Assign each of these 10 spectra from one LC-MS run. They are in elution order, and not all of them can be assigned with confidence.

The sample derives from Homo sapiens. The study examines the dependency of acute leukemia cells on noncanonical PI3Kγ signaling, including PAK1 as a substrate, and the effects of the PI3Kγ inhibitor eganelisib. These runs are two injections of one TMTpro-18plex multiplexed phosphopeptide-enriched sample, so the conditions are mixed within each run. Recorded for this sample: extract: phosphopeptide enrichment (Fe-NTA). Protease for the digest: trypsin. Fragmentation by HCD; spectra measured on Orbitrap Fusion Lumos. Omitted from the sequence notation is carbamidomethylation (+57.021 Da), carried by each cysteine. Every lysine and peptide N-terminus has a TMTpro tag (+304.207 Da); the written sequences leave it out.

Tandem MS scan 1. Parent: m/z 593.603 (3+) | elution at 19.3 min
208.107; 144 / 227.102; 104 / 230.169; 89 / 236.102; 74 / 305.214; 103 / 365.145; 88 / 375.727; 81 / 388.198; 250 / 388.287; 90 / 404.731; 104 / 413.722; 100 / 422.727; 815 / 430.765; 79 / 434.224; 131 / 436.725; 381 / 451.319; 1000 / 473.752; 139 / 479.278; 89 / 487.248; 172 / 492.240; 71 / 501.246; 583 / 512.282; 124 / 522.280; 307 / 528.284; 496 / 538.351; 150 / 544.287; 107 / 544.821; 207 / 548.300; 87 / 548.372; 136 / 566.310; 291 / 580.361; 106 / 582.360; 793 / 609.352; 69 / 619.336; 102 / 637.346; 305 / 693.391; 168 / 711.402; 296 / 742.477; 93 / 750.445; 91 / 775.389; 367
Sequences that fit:
1) SSSAS[+79.9663]S[+79.9663]PEMK (near certain, 99%)
Calculated monoisotopic mass: 1777.7856 Da | Bond coverage: 7 of 9 | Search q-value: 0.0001 | Protein match: Serine/arginine repetitive matrix protein 2 (SRRM2, Q9UQ35) | Observed mass: 1777.787 Da
Fragment assignments:
* 305.214 = whole tag
* 404.731 = y4^2+
* 451.319 = y1
* 479.278 = b2
* 548.300 = b3-18
* 566.310 = b3
* 582.360 = y2
* 609.352 = a4
* 619.336 = b4-18
* 637.346 = b4
* 693.391 = y3-18
* 711.402 = y3

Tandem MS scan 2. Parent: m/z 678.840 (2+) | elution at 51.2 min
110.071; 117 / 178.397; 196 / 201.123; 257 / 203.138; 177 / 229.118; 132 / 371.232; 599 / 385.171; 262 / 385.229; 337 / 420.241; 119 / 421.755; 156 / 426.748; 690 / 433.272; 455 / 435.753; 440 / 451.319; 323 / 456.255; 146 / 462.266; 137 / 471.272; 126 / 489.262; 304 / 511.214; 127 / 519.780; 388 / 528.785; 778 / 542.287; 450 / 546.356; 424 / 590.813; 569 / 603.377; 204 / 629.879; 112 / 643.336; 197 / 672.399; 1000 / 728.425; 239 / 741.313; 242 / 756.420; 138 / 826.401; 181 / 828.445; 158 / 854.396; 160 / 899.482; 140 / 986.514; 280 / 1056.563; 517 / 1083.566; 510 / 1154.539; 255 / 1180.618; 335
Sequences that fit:
1) QLGS[+79.9663]PTADLA (near certain, 99%)
Calculated monoisotopic mass: 1355.6659 Da | Bond coverage: 4 of 9 | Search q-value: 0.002 | Protein match: Signal-induced proliferation-associated protein 1 (SIPA1, Q96FS4) | Observed mass: 1355.665 Da
Fragment assignments:
* 203.138 = y2
* 385.171 = int. PTAD
* 433.272 = b1
* 546.356 = b2
* 603.377 = b3
* 672.399 = b4-98
* 1056.563 = b8-98
* 1154.539 = b8

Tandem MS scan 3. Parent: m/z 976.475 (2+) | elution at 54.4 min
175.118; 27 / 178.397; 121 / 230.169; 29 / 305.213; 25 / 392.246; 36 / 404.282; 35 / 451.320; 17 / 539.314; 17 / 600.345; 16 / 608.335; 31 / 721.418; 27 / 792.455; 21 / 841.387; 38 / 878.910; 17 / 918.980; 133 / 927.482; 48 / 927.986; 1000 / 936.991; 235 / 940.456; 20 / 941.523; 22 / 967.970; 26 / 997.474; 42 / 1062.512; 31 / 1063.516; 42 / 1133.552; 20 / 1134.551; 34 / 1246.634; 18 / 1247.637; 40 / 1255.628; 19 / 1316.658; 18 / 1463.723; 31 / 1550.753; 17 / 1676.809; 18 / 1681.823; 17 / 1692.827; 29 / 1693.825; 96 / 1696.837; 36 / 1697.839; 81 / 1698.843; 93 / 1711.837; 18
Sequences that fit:
1) SFS[+79.9663]LASSSNSPISQR (very likely, 90%)
Calculated monoisotopic mass: 1950.9373 Da | Bond coverage: 7 of 14 | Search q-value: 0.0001 | Protein match: Oxysterol-binding protein-related protein 11 (OSBPL11, Q9BXB4) | Observed mass: 1950.935 Da
Fragment assignments:
* 175.118 = y1
* 305.213 = whole tag
* 392.246 = b1
* 539.314 = b2
* 600.345 = y5
* 608.335 = b3-98
* 721.418 = b4-98
* 792.455 = b5-98
* 927.482 = precursor-98^2+
* 1062.512 = y10
* 1133.552 = y11
* 1246.634 = y12

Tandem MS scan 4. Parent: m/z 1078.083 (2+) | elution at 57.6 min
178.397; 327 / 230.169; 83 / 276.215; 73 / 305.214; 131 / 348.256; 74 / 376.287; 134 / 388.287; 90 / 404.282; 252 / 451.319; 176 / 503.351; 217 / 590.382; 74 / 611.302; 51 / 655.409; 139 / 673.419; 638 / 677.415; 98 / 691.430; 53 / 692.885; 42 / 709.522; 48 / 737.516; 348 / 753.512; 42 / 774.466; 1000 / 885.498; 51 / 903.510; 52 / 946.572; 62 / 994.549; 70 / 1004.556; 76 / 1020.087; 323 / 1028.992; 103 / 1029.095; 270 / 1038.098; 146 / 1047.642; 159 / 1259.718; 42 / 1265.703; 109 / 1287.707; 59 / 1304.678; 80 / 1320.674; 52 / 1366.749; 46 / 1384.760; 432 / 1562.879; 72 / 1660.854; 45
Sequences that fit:
1) VVST[+79.9663]PPSVTEPPEK (near certain, 98%)
Calculated monoisotopic mass: 2154.1470 Da | Bond coverage: 10 of 13 | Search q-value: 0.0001 | Protein match: A-kinase anchor protein 1, mitochondrial (AKAP1, Q92667) | Observed mass: 2154.151 Da
Fragment assignments:
* 305.214 = whole tag
* 376.287 = a1
* 404.282 = b1
* 451.319 = y1
* 503.351 = b2
* 590.382 = b3
* 611.302 = int. PPSVTE
* 673.419 = b4-98
* 677.415 = y3
* 692.885 = y10^2+
* 774.466 = y4
* 885.498 = y5-18
* 903.510 = y5
* 1004.556 = y6
* 1029.095 = precursor-98^2+
* 1287.707 = y9
* 1366.749 = y10-18
* 1384.760 = y10

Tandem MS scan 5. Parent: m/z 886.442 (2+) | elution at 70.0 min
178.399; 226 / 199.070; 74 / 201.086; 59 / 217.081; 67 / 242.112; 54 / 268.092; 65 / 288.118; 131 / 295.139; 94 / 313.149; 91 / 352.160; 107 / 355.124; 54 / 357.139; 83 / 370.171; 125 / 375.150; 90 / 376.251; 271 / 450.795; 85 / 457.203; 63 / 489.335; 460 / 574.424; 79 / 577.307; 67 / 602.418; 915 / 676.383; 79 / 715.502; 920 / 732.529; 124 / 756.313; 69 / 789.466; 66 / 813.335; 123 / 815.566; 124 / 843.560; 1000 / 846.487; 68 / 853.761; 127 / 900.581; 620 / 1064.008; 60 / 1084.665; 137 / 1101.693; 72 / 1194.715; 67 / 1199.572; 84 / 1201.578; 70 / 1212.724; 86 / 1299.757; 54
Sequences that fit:
1) ALLLQGPSQSSS[+79.9663]EA (likely, 70%)
2) ALLLQGPSQSS[+79.9663]SEA (long shot, 30%)
Protein match: Regulator of G-protein signaling 19 (RGS19, P49795) | Observed mass: 1770.869 Da
Fragment assignments under the best match:
* 201.086 = y2-18
* 242.112 = int. GPS
* 288.118 = y3-98
* 295.139 = int. PSQ-18
* 313.149 = int. PSQ
* 370.171 = int. QGPS
* 375.150 = y4-98
* 376.251 = b1
* 489.335 = b2
* 574.424 = a3
* 602.418 = b3
* 715.502 = b4
* 815.566 = a5
* 843.560 = b5
* 900.581 = b6
* 1084.665 = b8
* 1194.715 = b9-18
* 1212.724 = b9
* 1299.757 = b10

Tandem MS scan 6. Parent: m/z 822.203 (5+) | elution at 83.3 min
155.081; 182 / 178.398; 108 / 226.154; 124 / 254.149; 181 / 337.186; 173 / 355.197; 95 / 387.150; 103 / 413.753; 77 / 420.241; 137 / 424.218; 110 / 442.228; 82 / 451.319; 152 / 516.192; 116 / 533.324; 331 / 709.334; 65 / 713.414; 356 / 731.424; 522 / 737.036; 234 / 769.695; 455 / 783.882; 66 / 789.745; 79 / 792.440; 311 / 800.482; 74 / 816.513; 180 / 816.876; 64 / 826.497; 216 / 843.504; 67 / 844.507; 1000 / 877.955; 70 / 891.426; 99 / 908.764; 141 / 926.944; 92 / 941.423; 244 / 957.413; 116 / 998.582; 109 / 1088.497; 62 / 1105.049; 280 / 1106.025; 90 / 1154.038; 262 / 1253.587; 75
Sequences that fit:
1) DLPTIPGVTSPSSDEPPMEASQSHLRNS[+79.9663]PEDK (likely, 75%)
2) DLPTIPGVTSPSSDEPPMEASQS[+79.9663]HLRNSPEDK (long shot, 15%)
Protein match: Eukaryotic translation initiation factor 4E-binding protein 1 (EIF4EBP1, Q13541) | Observed mass: 4105.979 Da
Fragment assignments under the best match:
* 155.081 = int. PG
* 254.149 = int. PGV
* 355.197 = int. PGVT
* 387.150 = int. PSSD
* 420.241 = b1
* 442.228 = int. PGVTS
* 451.319 = y1
* 516.192 = int. PSSDE
* 533.324 = b2
* 713.414 = b4-18
* 731.424 = b4
* 769.695 = y17^3+
* 783.882 = y10^2+
* 792.440 = y4
* 816.513 = a5
* 826.497 = b5-18
* 844.507 = b5
* 877.955 = y13-98^2+
* 891.426 = y12^2+
* 926.944 = y13^2+
* 941.423 = y22^3+
* 998.582 = b7
* 1088.497 = y27^3+
* 1105.049 = y17-98^2+
* 1154.038 = y17^2+

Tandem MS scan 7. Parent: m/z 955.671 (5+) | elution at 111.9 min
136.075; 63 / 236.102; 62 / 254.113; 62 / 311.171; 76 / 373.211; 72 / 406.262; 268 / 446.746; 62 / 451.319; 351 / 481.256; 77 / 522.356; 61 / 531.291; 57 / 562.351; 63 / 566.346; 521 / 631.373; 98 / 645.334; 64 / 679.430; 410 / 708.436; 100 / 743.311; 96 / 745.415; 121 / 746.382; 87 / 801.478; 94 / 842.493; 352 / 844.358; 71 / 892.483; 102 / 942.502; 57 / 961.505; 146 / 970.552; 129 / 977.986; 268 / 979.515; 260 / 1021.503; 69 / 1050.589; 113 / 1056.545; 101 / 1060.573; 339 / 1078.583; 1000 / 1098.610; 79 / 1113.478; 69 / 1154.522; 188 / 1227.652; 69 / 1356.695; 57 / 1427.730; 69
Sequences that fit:
1) TPQNFSVPS[+79.9663]PGPLNTPVNPSSVMSPAGSSQAEEQQYLDK (toss-up, 45%)
2) TPQNFSVPSPGPLNT[+79.9663]PVNPSSVMSPAGSSQAEEQQYLDK (long shot, 15%)
3) TPQNFSVPSPGPLNTPVNPSSVMS[+79.9663]PAGSSQAEEQQYLDK (long shot, 10%)
4) TPQNFSVPSPGPLNTPVNPS[+79.9663]SVMSPAGSSQAEEQQYLDK (long shot, 5%)
5) another sequence or form (long shot, 25%)
Observed mass: 4773.319 Da
Fragment assignments under the best match:
* 136.075 = imm(Y)
* 311.171 = int. PVN
* 406.262 = b1
* 451.319 = y1
* 566.346 = y2
* 631.373 = b3
* 679.430 = y3
* 745.415 = b4
* 842.493 = y4
* 892.483 = b5
* 961.505 = b6-18
* 970.552 = y5
* 977.986 = y15^2+
* 979.515 = b6
* 1021.503 = y16^2+
* 1050.589 = a7
* 1060.573 = b7-18
* 1078.583 = b7
* 1098.610 = y6
* 1227.652 = y7
* 1356.695 = y8
* 1427.730 = y9

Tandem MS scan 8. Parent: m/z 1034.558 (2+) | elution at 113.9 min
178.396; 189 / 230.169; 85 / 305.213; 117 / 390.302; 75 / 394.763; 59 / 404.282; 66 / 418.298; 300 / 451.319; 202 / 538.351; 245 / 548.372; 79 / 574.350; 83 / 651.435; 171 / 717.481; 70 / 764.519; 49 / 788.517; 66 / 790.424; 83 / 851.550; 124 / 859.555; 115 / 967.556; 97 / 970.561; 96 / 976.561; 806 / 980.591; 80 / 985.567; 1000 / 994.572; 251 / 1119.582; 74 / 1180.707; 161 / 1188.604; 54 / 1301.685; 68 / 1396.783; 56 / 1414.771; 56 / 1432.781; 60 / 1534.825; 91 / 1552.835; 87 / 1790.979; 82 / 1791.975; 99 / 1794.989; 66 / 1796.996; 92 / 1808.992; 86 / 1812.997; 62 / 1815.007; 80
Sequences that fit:
1) LSS[+79.9663]TDSLESLLSK (likely, 80%)
2) LS[+79.9663]STDSLESLLSK (long shot, 20%)
Protein match: Isoform 2 of HBS1-like protein (HBS1L, Q9Y450-2) | Observed mass: 2067.101 Da
Fragment assignments under the best match:
* 305.213 = whole tag
* 390.302 = a1
* 418.298 = b1
* 451.319 = y1
* 538.351 = y2
* 574.350 = b3-98
* 651.435 = y3
* 764.519 = y4
* 790.424 = b5-98
* 851.550 = y5
* 980.591 = y6
* 985.567 = precursor-98^2+
* 1119.582 = b8-98
* 1180.707 = y8
* 1396.783 = y10
* 1432.781 = b11-98
* 1552.835 = y12-98

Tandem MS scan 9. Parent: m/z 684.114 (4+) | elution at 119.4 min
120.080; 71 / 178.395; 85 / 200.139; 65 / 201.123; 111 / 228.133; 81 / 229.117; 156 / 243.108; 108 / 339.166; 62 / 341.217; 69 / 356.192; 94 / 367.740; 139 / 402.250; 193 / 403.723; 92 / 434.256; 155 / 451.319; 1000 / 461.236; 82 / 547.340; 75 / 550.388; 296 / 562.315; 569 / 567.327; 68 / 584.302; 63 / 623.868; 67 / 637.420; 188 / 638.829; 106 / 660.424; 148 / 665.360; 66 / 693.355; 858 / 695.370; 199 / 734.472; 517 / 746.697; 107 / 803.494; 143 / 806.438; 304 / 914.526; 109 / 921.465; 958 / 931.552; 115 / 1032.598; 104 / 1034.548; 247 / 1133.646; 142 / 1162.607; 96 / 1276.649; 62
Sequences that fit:
1) EQMIDLQNLLTTQS[+79.9663]PSVK (near certain, 99%)
Calculated monoisotopic mass: 2732.4317 Da | Bond coverage: 12 of 17 | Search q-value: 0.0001 | Protein match: U3 small nucleolar RNA-associated protein 14 homolog A (UTP14A, Q9BVJ6) | Observed mass: 2732.427 Da
Fragment assignments:
* 200.139 = int. NL-28
* 201.123 = int. ID-28
* 228.133 = int. NL
* 229.117 = int. ID
* 243.108 = int. QN
* 341.217 = int. NLL
* 356.192 = int. LQN
* 367.740 = y4^2+
* 402.250 = y5-98^2+
* 434.256 = b1
* 451.319 = y1
* 550.388 = y2
* 562.315 = b2
* 567.327 = y8-98^2+
* 623.868 = y9-98^2+
* 637.420 = y3
* 665.360 = a3
* 693.355 = b3
* 734.472 = y4
* 803.494 = y5-98
* 806.438 = b4
* 921.465 = b5
* 931.552 = y6-98
* 1032.598 = y7-98
* 1034.548 = b6
* 1133.646 = y8-98
* 1162.607 = b7
* 1276.649 = b8

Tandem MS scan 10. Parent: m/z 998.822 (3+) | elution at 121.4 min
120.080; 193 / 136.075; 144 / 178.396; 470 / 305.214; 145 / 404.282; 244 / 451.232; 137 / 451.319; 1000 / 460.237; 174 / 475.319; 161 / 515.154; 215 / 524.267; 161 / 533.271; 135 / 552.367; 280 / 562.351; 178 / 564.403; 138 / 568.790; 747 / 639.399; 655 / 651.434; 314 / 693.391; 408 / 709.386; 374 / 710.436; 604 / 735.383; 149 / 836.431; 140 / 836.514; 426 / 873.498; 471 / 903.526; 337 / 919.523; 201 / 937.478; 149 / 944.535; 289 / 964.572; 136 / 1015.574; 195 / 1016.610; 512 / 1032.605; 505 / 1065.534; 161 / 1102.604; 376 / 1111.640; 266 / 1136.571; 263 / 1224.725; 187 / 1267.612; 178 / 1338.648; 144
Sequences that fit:
1) VASM[+15.9949]PLISS[+79.9663]TCDMVSAAYASTK (toss-up, 40%)
2) VASMPLISS[+79.9663]TCDM[+15.9949]VSAAYASTK (long shot, 25%)
3) VASM[+15.9949]PLIS[+79.9663]STCDMVSAAYASTK (long shot, 20%)
4) VASM[+15.9949]PLISST[+79.9663]CDMVSAAYASTK (long shot, 10%)
Protein match: Perilipin-3 (PLIN3, O60664) | Observed mass: 2993.444 Da
Fragment assignments under the best match:
* 136.075 = imm(Y)
* 305.214 = whole tag
* 404.282 = b1
* 451.319 = y1
* 475.319 = b2
* 552.367 = y2
* 562.351 = b3
* 639.399 = y3
* 709.386 = b4
* 710.436 = y4
* 873.498 = y5
* 919.523 = b6
* 944.535 = y6
* 1015.574 = y7
* 1032.605 = b7
* 1102.604 = y8